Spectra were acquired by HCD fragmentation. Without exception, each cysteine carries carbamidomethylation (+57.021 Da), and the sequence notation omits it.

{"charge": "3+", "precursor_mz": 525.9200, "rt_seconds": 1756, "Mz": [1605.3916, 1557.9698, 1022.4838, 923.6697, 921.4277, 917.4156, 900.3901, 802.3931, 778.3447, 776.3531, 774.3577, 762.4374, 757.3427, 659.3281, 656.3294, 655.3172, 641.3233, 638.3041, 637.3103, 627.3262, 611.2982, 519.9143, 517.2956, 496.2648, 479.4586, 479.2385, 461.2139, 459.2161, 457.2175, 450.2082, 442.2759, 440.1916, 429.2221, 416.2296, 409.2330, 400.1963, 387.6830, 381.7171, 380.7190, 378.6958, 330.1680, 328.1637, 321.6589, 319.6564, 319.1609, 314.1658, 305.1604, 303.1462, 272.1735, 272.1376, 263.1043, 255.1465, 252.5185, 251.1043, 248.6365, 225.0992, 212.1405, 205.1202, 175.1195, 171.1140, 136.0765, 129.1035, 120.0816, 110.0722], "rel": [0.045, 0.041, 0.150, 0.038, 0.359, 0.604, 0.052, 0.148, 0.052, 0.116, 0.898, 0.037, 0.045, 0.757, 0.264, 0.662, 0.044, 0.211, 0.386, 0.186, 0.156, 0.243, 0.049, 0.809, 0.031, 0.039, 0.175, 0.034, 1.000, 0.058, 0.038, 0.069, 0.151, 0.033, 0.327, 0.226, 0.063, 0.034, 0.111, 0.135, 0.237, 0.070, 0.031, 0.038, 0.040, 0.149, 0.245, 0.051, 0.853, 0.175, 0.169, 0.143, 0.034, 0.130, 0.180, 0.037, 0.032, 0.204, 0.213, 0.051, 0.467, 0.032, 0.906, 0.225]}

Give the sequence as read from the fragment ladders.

Precursor (3+) at m/z 525.9200: neutral mass 1574.738 Da.

Starting from water plus a proton (19.018), the y series reads from the C-terminus:
y1 175.1195: +156.1017 = R
y2 272.1735: +97.0540 = P
y3 409.2330: +137.0595 = H
y4 496.2648: +87.0318 = S
y5 659.3281: +163.0633 = Y
y6 774.3577: +115.0296 = D
y7 921.4277: +147.0700 = F
y8 1022.4838: +101.0561 = T
The whole peptide (MH+) lies 553.26 above the last y ion, matching an unassigned stretch

The b series goes from the N-terminus, and its starting value is a proton (1.007):
b2 272.1376: +271.1303 = a gap, perhaps D + R
b3 400.1963: +128.0587 = Q
b4 457.2175: +57.0212 = G
b6 655.3172: +198.0997 = a gap, perhaps P + T
b7 802.3931: +147.0759 = F
b8 917.4156: +115.0225 = D

From b 457.2175, y 1022.4838 and the neutral mass: 97.05 = P

Result: {271.1303}QGPTFDYSHPR, incomplete where a mass is shown.

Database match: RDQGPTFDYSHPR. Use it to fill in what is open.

271.1303 = RD (calculated 271.128)
Peptide mass: 1574.723 Da (calculated).

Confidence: very likely, 90%
Explained peaks:
457.2175 → b4
120.0816 → immonium F
774.3577 → y6
272.1735 → y2
496.2648 → y4
659.3281 → y5
655.3172 → b6
917.4156 → b8
136.0765 → immonium Y
637.3103 → b6-H2O
921.4277 → y7
409.2330 → y3
519.9143 → prec-H2O+++
330.1680 → y5++
400.1963 → b3
110.0722 → immonium H
175.1195 → y1
205.1202 → y3++
627.3262 → a6
248.6365 → y4++
272.1376 → b2
461.2139 → y7++
263.1043 → internal-FD
429.2221 → a4
1022.4838 → y8
802.3931 → b7
255.1465 → y2-NH3
251.1043 → internal-YS
328.1637 → b6++
440.1916 → b4-NH3
387.6830 → y6++
450.2082 → b8-H2O++
900.3901 → b8-NH3
641.3233 → y5-H2O
319.1609 → b6-H2O++
479.2385 → y4-NH3
225.0992 → internal-SH
459.2161 → b8++
321.6589 → y5-NH3++